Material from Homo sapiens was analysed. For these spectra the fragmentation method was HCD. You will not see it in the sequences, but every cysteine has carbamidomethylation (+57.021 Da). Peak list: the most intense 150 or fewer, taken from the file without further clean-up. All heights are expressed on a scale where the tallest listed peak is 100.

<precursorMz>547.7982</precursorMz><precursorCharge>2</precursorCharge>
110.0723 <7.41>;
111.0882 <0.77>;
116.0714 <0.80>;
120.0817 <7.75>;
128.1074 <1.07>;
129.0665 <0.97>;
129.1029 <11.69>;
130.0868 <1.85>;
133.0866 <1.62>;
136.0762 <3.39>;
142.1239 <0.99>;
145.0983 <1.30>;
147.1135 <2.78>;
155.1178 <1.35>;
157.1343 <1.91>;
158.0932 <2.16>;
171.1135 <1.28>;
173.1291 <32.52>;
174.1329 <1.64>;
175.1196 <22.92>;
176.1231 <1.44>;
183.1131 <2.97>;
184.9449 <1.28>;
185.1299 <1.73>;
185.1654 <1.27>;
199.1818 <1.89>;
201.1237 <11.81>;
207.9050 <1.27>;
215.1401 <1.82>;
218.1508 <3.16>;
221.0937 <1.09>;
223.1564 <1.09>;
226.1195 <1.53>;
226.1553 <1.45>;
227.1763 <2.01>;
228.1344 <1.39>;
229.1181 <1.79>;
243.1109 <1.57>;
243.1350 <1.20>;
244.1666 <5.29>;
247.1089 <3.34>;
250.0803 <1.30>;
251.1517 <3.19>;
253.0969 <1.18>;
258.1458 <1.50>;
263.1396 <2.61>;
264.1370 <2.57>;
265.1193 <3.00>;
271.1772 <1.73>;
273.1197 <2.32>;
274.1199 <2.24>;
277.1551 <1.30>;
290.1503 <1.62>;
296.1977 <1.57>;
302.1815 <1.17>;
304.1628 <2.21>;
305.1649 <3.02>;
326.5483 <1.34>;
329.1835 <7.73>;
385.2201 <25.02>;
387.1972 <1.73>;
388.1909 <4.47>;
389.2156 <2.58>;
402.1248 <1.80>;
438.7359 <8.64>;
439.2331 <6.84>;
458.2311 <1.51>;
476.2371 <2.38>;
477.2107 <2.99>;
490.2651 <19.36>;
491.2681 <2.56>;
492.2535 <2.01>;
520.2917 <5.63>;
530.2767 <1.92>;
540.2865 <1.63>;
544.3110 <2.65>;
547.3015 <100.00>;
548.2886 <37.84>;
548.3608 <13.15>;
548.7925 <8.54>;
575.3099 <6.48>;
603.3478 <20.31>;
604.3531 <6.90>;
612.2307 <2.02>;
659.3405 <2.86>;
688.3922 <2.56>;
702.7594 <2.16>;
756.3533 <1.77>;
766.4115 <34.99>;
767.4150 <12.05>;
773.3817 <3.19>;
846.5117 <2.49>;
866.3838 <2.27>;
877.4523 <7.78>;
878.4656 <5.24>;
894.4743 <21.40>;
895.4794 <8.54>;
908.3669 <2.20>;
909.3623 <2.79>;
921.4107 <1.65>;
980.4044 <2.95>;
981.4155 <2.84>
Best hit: SLQYLTVDR
Estimated probability: 99%
Next best: none found
Formula: C48H79N13O16; Theoretical neutral mass: 1093.5768 Da; Intensity explained: 41%; Backbone bonds with an ion: 7 of 8
Assignments: 175.1196 y1, 290.1503 y2, 389.2156 y3, 490.2651 y4, 603.3478 y5, 302.1815 y5(2+), 766.4115 y6, 894.4743 y7, 201.1237 b2, 329.1835 b3, 492.2535 b4, 158.0932 y1-17, 273.1197 y2-17, 877.4523 y7-17, 438.7359 y7-18(2+), 183.1131 b2-18, 173.1291 a2, 215.1401 LT internal, 277.1551 YL internal, 136.0762 immonium Y, 174.1329 a2+i, 176.1231 y1+i, 439.2331 y7-18(2+)+i, 491.2681 y4+i, 604.3531 y5+i, 767.4150 y6+i, 895.4794 y7+i